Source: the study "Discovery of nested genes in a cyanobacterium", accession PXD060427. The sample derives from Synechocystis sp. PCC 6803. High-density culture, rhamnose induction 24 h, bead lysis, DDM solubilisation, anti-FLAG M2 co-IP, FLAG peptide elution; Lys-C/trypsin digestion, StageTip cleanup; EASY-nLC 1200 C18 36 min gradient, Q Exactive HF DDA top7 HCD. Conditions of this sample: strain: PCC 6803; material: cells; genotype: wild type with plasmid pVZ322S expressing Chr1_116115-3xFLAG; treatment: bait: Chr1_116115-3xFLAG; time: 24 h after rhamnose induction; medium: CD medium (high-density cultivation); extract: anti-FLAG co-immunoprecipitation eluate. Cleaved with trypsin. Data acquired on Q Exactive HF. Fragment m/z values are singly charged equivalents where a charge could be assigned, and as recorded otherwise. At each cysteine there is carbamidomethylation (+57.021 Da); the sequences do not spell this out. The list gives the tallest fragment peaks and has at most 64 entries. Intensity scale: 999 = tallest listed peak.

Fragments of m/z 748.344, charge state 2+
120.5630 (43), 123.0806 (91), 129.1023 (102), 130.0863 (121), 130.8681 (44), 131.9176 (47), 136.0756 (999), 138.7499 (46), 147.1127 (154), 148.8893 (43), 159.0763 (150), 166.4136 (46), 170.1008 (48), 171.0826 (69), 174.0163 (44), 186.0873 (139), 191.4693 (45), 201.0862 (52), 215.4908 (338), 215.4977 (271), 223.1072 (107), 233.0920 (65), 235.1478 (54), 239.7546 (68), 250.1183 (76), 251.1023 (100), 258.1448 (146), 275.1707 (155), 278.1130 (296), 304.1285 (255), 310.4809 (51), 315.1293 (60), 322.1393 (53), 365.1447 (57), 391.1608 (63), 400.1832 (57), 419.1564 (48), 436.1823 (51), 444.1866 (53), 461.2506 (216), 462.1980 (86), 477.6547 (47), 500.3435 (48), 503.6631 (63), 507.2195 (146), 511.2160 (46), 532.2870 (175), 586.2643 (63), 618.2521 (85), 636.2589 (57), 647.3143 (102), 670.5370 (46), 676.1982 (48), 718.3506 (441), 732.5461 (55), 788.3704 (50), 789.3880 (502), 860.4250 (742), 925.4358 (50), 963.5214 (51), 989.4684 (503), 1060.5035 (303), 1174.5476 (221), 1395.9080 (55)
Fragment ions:
129.1023 → y1-H2O
130.0863 → y1-NH3
136.0756 → imm(Y)
147.1127 → y1
159.0763 → b2
186.0873 → internal NA
201.0862 → internal AE
223.1072 → internal SY-CO
233.0920 → internal SY-H2O
250.1183 → internal YN-CO
251.1023 → internal SY
258.1448 → y2-NH3
275.1707 → y2
278.1130 → internal YN
304.1285 → b3-H2O
315.1293 → internal NAE
322.1393 → b3
365.1447 → internal SYN
419.1564 → b4-NH3
436.1823 → b4
444.1866 → internal ADAW
461.2506 → y3
507.2195 → b5
532.2870 → y4
618.2521 → b6-H2O
636.2589 → b6
647.3143 → y5
718.3506 → y6
789.3880 → y7
860.4250 → y8
989.4684 → y9
1060.5035 → y10
1174.5476 → y11
Proposed peptide: ASYNAEAAADAWQK
Reliability: high, 99%
Modifications: none; Elemental formula: C65H94N18O23; Monoisotopic mass: 1494.6739 Da; Matched intensity: 76%; From protein: Putative carboxymethylenebutenolidase (sll1298, P73163); Position in protein: 223-236; Species: Synechocystis sp.; Precursor neutral mass: 1494.673 Da; Order not fixed by the main ion series: A1-S2